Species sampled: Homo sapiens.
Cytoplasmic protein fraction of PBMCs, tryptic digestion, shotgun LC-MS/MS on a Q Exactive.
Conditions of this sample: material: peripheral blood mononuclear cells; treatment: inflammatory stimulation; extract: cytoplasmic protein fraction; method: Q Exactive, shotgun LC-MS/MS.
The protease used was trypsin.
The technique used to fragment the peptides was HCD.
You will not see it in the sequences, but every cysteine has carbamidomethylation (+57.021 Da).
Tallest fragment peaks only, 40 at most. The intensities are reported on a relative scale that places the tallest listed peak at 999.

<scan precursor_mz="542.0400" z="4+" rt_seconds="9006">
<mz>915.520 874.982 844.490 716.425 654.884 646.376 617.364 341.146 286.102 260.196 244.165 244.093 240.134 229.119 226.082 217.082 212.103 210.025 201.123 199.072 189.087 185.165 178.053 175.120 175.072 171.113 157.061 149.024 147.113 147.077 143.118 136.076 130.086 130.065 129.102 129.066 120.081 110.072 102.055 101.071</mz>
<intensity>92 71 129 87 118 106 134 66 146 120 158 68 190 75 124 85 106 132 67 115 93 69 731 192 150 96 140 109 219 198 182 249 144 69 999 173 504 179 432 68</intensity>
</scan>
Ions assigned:
ion	m/z
y1-H2O+	129.102
imm. F	120.081
imm. E	102.055
y1+	147.113
a2+	147.077
b2+	175.072
b3-H2O+	286.102
y1-NH3+	130.086
b2-H2O+	157.061
y2+	260.196
y10++	654.884
y5+	646.376
int(ENP)	341.146
Matches:
#1 SSENPNEVFRFLVEEKIK: good
Mods: none
Chemical formula: C97H153N25O31
Calculated mass: 2164.1164 Da
Precursor error: +6.7 ppm
Matched intensity: 47%
Bond coverage: 5 of 17
Source protein: Ubiquitin carboxyl-terminal hydrolase 5 (USP5, P45974)
Species: Homo sapiens
Neutral mass: 2164.131 Da
Residues the ladder does not order: E3-V8, F9-V13, E14-K16